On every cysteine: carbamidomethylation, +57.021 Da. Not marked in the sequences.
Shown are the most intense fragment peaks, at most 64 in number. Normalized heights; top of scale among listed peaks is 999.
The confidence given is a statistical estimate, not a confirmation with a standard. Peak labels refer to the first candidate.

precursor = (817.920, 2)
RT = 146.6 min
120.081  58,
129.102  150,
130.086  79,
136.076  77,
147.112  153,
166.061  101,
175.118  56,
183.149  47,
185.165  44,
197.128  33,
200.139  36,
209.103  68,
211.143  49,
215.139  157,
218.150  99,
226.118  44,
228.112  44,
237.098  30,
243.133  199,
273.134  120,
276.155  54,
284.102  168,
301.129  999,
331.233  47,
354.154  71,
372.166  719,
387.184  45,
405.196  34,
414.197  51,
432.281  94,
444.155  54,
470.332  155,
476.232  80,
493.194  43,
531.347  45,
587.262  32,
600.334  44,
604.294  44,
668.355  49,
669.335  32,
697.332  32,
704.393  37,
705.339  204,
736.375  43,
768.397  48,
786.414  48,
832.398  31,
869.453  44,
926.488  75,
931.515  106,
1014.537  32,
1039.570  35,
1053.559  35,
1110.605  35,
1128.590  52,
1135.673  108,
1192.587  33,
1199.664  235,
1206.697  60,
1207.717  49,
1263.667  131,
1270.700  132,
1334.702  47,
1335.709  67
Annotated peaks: 129.102 is y1-H2O, 130.086 is y1-NH3, 136.076 is imm. Y, 147.112 is y1, 183.149 is int(PL-CO), 197.128 is int(TL-H2O), 200.139 is y2-H2O, 209.103 is int(HA), 211.143 is int(PL), 215.139 is int(TL), 218.150 is y2, 273.134 is a2, 301.129 is b2, 331.233 is y3, 354.154 is b3-H2O, 372.166 is b3, 432.281 is y4, 531.347 is y5, 669.335 is a6, 697.332 is b6, 1199.664 is y11-CH4SO, 1263.667 is y11, 1270.700 is y12-CH4SO, 1334.702 is y12, 1335.709 is y12 isotope
Likeliest peptide: YHAPLDM(+15.99)M(+15.99)LVTLAK
Estimated probability: 99%
Could also be: none
Modifications: oxidation on M7 and oxidation on M8
Molecular formula: C73H119N17O21S2
Matched intensity: 60%
Bonds covered: 8 of 13
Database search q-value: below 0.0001
From protein: Nebulin isoform X1 (neb, A0AC58GGB3)
Residues: 621-634
Species: Danio rerio
Precursor neutral mass: 1633.825 Da

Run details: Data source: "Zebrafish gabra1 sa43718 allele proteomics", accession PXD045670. Organism of origin: Danio rerio. Recorded for this sample: material: whole brain homogenate. The peptides result from digestion with trypsin. Spectra from Q Exactive.